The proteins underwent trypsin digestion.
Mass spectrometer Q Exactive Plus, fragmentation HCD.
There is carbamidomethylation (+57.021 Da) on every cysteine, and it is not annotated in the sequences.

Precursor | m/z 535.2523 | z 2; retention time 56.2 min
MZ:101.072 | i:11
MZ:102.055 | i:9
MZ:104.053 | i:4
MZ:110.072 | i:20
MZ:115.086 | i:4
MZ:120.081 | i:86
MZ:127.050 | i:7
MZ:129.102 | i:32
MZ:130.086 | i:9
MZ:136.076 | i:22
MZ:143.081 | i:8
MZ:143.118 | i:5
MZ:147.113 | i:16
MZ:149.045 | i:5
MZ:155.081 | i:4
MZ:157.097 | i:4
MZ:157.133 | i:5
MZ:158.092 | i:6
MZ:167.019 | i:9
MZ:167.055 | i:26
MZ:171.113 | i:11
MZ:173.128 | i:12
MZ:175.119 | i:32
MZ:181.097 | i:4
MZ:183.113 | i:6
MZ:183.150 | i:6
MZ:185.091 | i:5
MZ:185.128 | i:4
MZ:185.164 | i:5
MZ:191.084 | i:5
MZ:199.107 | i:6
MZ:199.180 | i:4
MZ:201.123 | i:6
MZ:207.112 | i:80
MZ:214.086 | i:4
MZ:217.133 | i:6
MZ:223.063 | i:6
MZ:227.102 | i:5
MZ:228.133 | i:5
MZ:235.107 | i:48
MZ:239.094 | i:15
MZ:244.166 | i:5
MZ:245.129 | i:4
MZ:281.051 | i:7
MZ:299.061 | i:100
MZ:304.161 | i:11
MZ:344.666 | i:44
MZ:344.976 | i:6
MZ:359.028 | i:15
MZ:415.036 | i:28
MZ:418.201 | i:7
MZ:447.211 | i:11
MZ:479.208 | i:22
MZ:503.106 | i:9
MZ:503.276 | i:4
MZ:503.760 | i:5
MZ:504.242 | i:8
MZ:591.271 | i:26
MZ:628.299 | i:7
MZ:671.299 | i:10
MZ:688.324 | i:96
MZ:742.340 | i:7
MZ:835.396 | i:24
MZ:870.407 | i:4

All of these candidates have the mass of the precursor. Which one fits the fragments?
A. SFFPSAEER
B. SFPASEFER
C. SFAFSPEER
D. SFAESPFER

A: SFFPSAEER. b and y ions with a match: 9 for A, 5 for B, 5 for C and 5 for D.

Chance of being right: 99%
Ions assigned: 102.055 imm(E), 120.081 imm(F), 157.097 internal-PS-CO, 158.092 y1-NH3, 175.119 y1, 185.091 internal-PS, 207.112 a2, 217.133 internal-FP-CO, 235.107 b2, 245.129 internal-FP, 304.161 y2, 344.666 y6++, 418.201 y7++, 504.242 y4, 591.271 y5, 671.299 y6-NH3, 688.324 y6, 835.396 y7